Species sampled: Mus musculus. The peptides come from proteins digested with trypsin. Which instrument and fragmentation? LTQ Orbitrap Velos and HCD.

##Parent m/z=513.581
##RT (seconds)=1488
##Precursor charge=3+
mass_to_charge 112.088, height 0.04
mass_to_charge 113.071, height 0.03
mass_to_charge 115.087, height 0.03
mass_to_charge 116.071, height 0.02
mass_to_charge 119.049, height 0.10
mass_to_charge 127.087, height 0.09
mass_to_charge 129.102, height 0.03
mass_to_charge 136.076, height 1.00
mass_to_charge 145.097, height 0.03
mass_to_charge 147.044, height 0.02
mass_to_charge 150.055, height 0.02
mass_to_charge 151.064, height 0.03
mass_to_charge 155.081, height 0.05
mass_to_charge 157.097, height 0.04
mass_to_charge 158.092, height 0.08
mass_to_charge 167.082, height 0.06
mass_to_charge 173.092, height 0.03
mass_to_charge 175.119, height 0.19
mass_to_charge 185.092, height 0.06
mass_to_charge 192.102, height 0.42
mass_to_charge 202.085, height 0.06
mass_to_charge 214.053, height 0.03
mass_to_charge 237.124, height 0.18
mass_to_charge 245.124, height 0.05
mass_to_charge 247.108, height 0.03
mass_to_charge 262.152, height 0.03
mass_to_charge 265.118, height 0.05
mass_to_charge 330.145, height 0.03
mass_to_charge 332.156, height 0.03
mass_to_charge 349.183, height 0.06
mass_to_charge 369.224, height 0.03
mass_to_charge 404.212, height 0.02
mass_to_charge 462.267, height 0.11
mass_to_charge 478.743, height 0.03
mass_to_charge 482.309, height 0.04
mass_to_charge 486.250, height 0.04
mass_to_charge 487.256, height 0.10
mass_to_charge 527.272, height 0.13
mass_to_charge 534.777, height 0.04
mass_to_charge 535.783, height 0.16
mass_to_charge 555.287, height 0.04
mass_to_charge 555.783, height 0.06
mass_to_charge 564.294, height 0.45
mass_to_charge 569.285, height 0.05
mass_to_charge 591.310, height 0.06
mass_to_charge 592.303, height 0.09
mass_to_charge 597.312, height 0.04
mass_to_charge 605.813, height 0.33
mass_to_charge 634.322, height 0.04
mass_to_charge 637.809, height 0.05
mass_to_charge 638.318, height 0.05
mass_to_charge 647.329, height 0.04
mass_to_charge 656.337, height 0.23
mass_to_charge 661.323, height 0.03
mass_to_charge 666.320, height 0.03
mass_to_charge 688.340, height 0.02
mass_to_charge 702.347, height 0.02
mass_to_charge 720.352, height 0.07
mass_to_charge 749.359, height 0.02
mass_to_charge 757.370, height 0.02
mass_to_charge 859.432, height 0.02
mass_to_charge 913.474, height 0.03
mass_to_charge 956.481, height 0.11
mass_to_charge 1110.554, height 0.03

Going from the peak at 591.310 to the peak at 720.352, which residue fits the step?
The gap equals 129.042 and corresponds to glutamate (E), which has a residue mass of 129.043.

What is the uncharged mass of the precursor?
1537.721 Da. Working: subtract the proton mass 1.00728 from the m/z, then multiply by 3.

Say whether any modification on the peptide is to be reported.
Yes, it is modified: oxidation on M3.

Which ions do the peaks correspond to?
175.12 y1 | 262.15 y2 | 349.18 y3 | 462.27 y4 | 591.31 y5 | 720.35 y6 | 487.26 y8^2+ | 535.78 y9^2+ | 564.29 y10^2+ | 637.81 y11^2+ | 688.34 y12^2+ | 265.12 b2 | 158.09 y1-NH3 | 245.12 y2-NH3 | 332.16 y3-NH3 | 702.35 y6-H2O | 859.43 y7-NH3 | 956.48 y8-NH3 | 478.74 y8-NH3^2+ | 527.27 y9-NH3^2+ | 1110.55 y10-NH3 | 555.29 y10-H2O^2+ | 555.78 y10-NH3^2+ | 605.81 y11-CH4SO^2+ | 656.34 y12-CH4SO^2+ | 247.11 b2-H2O | 237.12 a2 | 127.09 GP-CO internal | 155.08 GP internal | 112.09 immonium R-NH3 | 136.08 immonium Y

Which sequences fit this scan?
1. YTM[+15.9949]GPPREELSSR (very strong, 99%)